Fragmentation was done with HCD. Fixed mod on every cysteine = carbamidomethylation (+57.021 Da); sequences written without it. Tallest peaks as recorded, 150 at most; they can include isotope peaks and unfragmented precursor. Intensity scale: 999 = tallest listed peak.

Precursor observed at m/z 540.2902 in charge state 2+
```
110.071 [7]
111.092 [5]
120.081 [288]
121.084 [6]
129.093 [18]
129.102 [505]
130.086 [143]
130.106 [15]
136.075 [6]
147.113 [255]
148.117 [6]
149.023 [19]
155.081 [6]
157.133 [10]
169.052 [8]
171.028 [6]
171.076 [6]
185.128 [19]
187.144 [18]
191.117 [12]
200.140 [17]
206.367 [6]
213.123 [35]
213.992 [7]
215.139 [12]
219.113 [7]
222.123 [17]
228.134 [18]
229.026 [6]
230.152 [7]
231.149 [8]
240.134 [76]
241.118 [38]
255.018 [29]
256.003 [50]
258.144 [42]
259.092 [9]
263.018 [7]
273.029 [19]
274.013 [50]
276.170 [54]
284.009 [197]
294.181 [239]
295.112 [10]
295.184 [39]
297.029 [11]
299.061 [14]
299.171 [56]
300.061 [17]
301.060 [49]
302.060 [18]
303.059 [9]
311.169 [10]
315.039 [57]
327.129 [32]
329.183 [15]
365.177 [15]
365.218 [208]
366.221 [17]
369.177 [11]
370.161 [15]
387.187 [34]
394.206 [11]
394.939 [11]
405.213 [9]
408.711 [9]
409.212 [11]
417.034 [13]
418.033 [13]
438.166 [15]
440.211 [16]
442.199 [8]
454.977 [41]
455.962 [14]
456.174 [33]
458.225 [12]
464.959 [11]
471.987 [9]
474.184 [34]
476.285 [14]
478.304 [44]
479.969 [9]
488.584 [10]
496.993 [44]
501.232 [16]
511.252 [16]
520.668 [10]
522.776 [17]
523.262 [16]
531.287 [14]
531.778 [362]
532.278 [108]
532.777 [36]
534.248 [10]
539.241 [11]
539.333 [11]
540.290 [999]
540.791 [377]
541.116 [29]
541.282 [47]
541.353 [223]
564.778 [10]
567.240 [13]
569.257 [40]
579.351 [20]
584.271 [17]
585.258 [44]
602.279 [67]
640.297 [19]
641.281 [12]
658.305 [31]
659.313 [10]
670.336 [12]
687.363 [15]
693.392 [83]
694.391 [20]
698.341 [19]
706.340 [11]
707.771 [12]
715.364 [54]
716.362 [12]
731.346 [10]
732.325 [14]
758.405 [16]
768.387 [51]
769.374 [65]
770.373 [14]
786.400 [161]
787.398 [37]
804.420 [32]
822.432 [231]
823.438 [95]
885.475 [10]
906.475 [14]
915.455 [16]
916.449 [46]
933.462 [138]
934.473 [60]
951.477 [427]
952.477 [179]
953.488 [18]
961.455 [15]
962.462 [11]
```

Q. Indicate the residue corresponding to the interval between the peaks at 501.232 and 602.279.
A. The two peaks differ by 101.047; this matches threonine (T), residue mass 101.048.

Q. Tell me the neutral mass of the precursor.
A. Mass (neutral) 1078.566 Da, computed as (m/z − 1.00728) × 2.

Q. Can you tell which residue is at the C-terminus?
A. Lysine [K].

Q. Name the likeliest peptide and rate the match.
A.
- KEENTIAFK	99%

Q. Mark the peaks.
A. 147.11 y(1), 294.18 y(2), 365.22 y(3), 478.30 y(4), 579.35 y(5), 693.39 y(6), 822.43 y(7), 951.48 y(8), 258.14 b(2), 387.19 b(3), 501.23 b(4), 602.28 b(5), 715.36 b(6), 786.40 b(7), 933.46 b(8), 129.10 y(1)-H2O, 130.09 y(1)-NH3, 276.17 y(2)-H2O, 804.42 y(7)-H2O, 240.13 b(2)-H2O, 241.12 b(2)-NH3, 369.18 b(3)-H2O, 370.16 b(3)-NH3, 584.27 b(5)-H2O, 585.26 b(5)-NH3, 698.34 b(6)-NH3, 768.39 b(7)-H2O, 769.37 b(7)-NH3, 915.46 b(8)-H2O, 916.45 b(8)-NH3, 230.15 a(2), 687.36 a(6), 758.41 a(7), 531.29 prec-H2O++, 531.78 prec-NH3++, 540.29 prec++, 157.13 internal IA-CO, 185.13 internal IA, 187.14 internal TI-CO, 191.12 internal AF-CO, 215.14 internal TI, 219.11 internal AF, 259.09 internal EE, 311.17 internal NTI-H2O, 329.18 internal NTI, 458.23 internal ENTI, 474.18 internal EENT, 120.08 imm(F), 121.08 imm(F) isotope, 130.11 y(1)-H2O isotope, 148.12 y(1) isotope, 295.18 y(2) isotope, 366.22 y(3) isotope, 532.28 prec-NH3++ isotope, 532.78 prec-NH3++ 2nd isotope, 540.79 prec++ isotope, 694.39 y(6) isotope, 716.36 b(6) isotope, 770.37 b(7)-NH3 isotope, 787.40 b(7) isotope, 823.44 y(7) isotope, 934.47 b(8) isotope, 952.48 y(8) isotope, 953.49 y(8) 2nd isotope

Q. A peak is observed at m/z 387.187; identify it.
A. mz=387.187; ion=b(3); description=the first 3 residues (KEE), charge 1+

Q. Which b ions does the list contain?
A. b2, b3, b4, b5, b6, b7 and b8.

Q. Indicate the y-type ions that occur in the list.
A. y1, y2, y3, y4, y5, y6, y7 and y8.

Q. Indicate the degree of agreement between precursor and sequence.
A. The calculated m/z equals 540.2902; accordingly, the error equals 0.0 ppm.